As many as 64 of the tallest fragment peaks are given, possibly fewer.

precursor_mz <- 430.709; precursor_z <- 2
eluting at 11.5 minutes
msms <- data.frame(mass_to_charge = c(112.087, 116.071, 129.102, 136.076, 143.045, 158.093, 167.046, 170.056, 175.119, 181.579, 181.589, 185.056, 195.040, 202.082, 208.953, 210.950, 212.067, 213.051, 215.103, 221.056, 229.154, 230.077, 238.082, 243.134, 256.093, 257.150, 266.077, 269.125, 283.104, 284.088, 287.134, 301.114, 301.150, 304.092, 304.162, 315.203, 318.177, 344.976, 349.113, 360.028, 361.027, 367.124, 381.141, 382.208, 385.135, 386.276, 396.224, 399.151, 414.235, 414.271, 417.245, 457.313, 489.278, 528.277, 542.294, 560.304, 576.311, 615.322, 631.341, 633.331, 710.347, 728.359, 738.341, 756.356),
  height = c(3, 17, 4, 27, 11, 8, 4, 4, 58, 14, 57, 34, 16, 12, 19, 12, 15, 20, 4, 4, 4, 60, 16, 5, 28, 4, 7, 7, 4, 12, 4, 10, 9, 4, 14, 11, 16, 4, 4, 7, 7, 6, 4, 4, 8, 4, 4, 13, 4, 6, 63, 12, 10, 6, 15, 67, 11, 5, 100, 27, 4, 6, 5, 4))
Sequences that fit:
#1 DNAE(+14.02)LER - 0.85
PTMs: methylation on E4 | Elemental formula: C34H57N11O15 | Monoisotopic mass: 859.4036 Da | Cleavages seen: 5 of 6 | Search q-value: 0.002 | Order not fixed by the main ion series: D1-N2
What each peak is: immonium R-17 112.09, y1-17 158.09, y1 175.12, a2 202.08, b2-18 212.07, b2-17 213.05, internal AE(+14.02) 215.10, internal E(+14.02)L-28 229.15, b2 230.08, internal LE 243.13, internal E(+14.02)L 257.15, b3-18 283.10, b3-17 284.09, y2-17 287.13, b3 301.11, y2 304.16, y3 417.25, y4-18 542.29, y4 560.30, y5 631.34, y6-17 728.36

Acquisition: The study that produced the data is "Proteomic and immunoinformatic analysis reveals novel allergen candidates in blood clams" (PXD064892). The digestion used trypsin. Acquisition instrument: Orbitrap Exploris 240.